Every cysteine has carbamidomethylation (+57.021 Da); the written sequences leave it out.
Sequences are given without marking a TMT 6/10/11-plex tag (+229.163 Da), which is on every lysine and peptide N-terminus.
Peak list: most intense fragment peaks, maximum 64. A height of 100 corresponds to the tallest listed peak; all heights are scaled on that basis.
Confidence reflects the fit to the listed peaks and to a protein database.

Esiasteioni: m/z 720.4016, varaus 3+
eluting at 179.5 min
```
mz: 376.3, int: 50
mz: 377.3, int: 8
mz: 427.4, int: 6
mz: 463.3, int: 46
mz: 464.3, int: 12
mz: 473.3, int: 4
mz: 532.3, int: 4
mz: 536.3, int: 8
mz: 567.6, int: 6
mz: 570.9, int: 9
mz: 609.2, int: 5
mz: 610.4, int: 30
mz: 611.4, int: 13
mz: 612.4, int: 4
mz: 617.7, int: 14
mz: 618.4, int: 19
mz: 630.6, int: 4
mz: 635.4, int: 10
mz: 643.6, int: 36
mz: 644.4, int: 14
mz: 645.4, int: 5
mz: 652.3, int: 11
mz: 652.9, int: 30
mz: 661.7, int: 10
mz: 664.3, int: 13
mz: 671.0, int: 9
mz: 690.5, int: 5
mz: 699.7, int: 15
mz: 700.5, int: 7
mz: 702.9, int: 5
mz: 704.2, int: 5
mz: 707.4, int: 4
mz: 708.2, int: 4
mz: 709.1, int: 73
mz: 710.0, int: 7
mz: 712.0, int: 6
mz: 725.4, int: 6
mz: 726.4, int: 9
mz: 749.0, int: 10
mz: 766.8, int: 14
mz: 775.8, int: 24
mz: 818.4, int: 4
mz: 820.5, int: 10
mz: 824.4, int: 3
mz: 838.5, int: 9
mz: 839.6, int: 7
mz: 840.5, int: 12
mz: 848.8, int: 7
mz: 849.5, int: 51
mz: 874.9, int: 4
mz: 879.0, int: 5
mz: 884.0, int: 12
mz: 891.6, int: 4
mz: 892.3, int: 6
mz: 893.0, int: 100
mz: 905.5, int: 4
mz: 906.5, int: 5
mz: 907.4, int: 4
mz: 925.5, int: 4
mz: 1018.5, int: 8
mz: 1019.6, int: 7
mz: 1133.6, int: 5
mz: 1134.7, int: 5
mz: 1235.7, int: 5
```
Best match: ITSLSSSLDTSLDFSK
How sure: 99%
Modifications: only the fixed ones
Chemical formula: C89[13C]8H161N19[15N]2O33
Mass error: +2.5 ppm
Explained intensity: 41%
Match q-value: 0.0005
Protein's organism: Homo sapiens
Neutral mass: 2158.183 Da
Ion assignments:
709.1	b12-H2O^2
376.3	y1
463.3	y2
610.4	y3
775.8	b13^2
617.7	b10^2
611.4	y3 13C
464.3	y2 13C
652.3	b11-H2O^2
661.7	b11^2
820.5	y5-H2O
838.5	y5
377.3	y1 13C
1018.5	b8
725.4	y4
567.6	b9^2
1133.6	b9
818.4	b6
707.4	y4-H2O
925.5	y6
905.5	b7

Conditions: The biological source of the sample is Homo sapiens. The sample: run type: fraction series; strain: Jurkat; material: cells; health: T-cell acute lymphoblastic leukemia cell line; time: 4 hours; tmt channels: vehicle (DMSO) x3, ALV1 1 µM, ALV2 1 µM; fraction: 2. Proteins were subjected to digestion with trypsin. Instrument: Orbitrap Fusion Lumos (fragmentation by CID). Fragments were measured at unit resolution, so match them within 0.5 m/z.